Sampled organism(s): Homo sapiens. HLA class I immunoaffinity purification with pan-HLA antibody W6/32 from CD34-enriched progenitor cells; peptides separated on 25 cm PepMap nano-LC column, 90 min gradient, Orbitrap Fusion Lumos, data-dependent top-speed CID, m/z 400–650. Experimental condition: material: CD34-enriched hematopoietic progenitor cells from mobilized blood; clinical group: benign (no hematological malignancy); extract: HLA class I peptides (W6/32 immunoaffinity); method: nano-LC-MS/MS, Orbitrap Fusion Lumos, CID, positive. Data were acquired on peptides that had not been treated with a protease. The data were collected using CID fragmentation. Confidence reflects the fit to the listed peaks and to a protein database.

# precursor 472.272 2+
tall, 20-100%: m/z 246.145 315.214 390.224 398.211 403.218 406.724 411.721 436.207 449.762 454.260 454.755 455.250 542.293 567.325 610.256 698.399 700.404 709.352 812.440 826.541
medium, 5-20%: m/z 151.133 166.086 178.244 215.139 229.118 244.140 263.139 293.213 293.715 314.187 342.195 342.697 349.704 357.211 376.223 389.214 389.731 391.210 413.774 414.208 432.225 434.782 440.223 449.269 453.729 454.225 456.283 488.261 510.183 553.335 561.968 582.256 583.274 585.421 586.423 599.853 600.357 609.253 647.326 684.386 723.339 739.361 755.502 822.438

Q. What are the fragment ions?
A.
246.145 → y2
456.283 → y4
553.335 → y5
700.404 → y6
244.140 → b2
391.210 → b3
488.261 → b4
698.399 → b6
349.704 → b6^2
812.440 → b7
406.724 → b7^2
229.118 → y2-NH3
398.211 → b7-NH3^2

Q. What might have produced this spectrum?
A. SRFPPLNL
Certainty: very high, 99%